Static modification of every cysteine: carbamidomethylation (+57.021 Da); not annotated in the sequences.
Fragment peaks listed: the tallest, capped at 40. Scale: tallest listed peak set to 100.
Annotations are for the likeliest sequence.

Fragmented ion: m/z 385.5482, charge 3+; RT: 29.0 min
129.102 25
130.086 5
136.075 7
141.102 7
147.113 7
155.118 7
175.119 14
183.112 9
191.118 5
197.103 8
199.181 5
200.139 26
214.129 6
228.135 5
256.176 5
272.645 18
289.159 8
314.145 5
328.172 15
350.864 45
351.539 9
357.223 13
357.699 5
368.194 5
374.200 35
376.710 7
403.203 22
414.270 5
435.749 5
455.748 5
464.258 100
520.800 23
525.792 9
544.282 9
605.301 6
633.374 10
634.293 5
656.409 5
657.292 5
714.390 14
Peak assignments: 175.119 -> y1 +R; 289.159 -> y2 +N; 403.203 -> y3 +N; 714.390 -> y6 +PTL; 357.699 -> y6^2; 435.749 -> y7^2 +R; 464.258 -> y8^2 +G; 520.800 -> y9^2 +L; 228.135 -> b2 +NL; 455.748 -> y8-NH3^2; 200.139 -> a2; 214.129 -> internal GR
Likeliest peptide: NLGRPTLNNR
Estimated confidence: very strong, 99%
Mass error: -7.6 ppm | Share of listed intensity explained: 44% | Bond coverage: 7 of 9 | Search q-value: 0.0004 | Measured neutral mass: 1153.623 Da | Specificity: one end was not made by the enzyme

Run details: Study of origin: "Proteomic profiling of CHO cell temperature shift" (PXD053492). This sample is of Cricetulus griseus origin. The study asks how lowering culture temperature changes the proteome of a monoclonal antibody-producing CHO-K1 cell line. Shake-flask cultures were grown at 37 °C, and after 48 h some flasks were shifted to 31 °C while the others stayed at 37 °C. Cells were sampled for label-free LC-MS/MS proteomics. Sample details: strain: CHO-K1 (monoclonal antibody producing); material: cells; medium: SFM-II; treatment: 37 °C (no shift). Proteins were proteolysed with trypsin. Acquisition details: instrument Orbitrap Eclipse, fragmentation HCD.